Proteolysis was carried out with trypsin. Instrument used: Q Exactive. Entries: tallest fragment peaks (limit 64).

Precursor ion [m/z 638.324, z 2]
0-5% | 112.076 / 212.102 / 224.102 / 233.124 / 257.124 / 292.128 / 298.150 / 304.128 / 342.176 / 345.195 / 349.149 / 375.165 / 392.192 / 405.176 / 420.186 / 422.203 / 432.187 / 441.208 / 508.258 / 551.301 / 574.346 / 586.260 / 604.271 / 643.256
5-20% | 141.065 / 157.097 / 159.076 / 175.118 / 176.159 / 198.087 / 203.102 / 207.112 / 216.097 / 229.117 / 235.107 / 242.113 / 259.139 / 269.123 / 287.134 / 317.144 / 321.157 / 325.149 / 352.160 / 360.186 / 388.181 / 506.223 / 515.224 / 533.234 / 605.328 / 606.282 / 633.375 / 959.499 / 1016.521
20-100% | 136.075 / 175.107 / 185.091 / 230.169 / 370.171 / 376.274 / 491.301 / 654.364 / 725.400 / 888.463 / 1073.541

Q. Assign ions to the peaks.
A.
m/z 136.075: Imm-Y
m/z 141.065: internal TG-H2O
m/z 159.076: internal TG
m/z 175.107: a2
m/z 185.091: b2-H2O
m/z 198.087: internal TGG-H2O
m/z 203.102: b2
m/z 207.112: internal AY-CO
m/z 216.097: internal TGG
m/z 230.169: intact tag
m/z 235.107: internal AY
m/z 242.113: b3-H2O
m/z 287.134: internal TGGA
m/z 292.128: internal GAY
m/z 317.144: b4
m/z 349.149: internal GGAY
m/z 360.186: a5
m/z 370.171: b5-H2O
m/z 376.274: y1
m/z 388.181: b5
m/z 491.301: y2
m/z 533.234: b6-H2O
m/z 604.271: b7-H2O
m/z 654.364: y3
m/z 725.400: y4
m/z 888.463: y5
m/z 959.499: y6
m/z 1016.521: y7
m/z 1073.541: y8

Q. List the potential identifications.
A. TTGGAYAYDK(tmt) [high, 99%]

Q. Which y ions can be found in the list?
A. y1, y2, y3, y4, y5, y6, y7 and y8.

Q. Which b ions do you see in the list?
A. b2, b4 and b5.

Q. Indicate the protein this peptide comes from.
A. Laminin subunit beta-1 (NEMVEDRAFT_v1g187372, A7S9X8), residues 1192 to 1201.

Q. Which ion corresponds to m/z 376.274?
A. m/z 376.274 corresponds to y1, i.e. the last residue (K), charge 1+.